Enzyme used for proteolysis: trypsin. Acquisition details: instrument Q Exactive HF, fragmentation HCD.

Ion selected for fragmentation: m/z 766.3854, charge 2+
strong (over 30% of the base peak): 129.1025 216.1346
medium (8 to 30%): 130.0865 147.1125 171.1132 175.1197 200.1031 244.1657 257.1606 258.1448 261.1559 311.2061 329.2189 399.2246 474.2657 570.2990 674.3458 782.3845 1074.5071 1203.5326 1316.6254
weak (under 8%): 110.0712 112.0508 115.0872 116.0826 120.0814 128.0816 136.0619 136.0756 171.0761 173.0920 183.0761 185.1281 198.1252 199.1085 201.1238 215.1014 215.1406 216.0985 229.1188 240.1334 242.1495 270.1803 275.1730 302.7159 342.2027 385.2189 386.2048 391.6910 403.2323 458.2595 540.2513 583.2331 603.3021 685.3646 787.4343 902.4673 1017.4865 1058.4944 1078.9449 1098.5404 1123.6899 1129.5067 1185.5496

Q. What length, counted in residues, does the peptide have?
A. 14 amino acid residues.

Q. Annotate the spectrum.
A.
ion	m/z
y1 +K	147.1125
y2 +Q	275.1730
y3 +Q	403.2323
y4 +A	474.2657
y5 +E	603.3021
y6 +A	674.3458
y7 +L	787.4343
y8 +D	902.4673
y9 +D	1017.4865
y10 +G	1074.5071
y11 +E	1203.5326
y12 +L	1316.6254
b2 +SK	216.1346
b3 +L	329.2189
b4 +E	458.2595
b10	1058.4944
y1-18	129.1025
y1-17	130.0865
y2-18	257.1606
y2-17	258.1448
y3-17	386.2048
y7-18^2	385.2189
y11-18	1185.5496
b2-18	198.1252
b2-17	199.1085
b3-18	311.2061
internal-LA	185.1281
internal-AQ	200.1031
internal-DL-28	201.1238
internal-DL	229.1188

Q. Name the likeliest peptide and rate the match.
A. SKLEGDDLAEAQQK (99%)